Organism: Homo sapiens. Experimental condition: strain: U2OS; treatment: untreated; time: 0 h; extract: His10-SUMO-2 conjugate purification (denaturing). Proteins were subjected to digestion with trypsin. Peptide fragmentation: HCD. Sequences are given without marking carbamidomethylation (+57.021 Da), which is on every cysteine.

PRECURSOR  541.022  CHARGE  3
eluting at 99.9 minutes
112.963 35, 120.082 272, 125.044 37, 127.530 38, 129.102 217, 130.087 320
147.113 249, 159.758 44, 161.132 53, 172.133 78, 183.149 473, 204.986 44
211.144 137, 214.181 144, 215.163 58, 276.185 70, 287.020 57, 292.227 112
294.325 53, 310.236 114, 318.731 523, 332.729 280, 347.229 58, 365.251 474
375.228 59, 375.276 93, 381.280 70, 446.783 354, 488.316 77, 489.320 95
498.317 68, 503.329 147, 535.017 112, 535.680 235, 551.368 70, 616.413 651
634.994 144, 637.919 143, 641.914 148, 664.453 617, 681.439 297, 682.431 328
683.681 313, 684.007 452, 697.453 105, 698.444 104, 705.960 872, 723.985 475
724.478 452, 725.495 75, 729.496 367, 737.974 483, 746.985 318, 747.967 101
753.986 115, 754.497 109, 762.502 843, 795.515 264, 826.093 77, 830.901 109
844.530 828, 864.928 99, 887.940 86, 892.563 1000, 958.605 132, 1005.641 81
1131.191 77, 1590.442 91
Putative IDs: {"PLLRALLDIIRSLK": 0.99}
Modified residues: none
Explained intensity: 60%
Backbone bonds with an ion: 11 of 13
Protein match: Acyl-CoA 6-desaturase (FADS2, O95864)
Protein positions: 418-431
Organism: Homo sapiens
What each peak is: 892.563 = b8, 705.960 = y12^2, 762.502 = y13^2, 844.530 = y7, 616.413 = y5, 664.453 = b6, 737.974 = b13^2, 365.251 = y6^2, 183.149 = a2, 729.496 = y6, 446.783 = b8^2, 130.087 = y1-NH3, 681.439 = b12^2, 332.729 = b6^2, 147.113 = y1, 129.102 = y1-H2O, 503.329 = y4, 637.919 = b11^2, 211.144 = b2, 753.986 = y13-NH3^2, 535.017 = precursor-H2O^3, 697.453 = y12-NH3^2, 1005.641 = b9, 276.185 = b5^2, 551.368 = b5, 347.229 = y3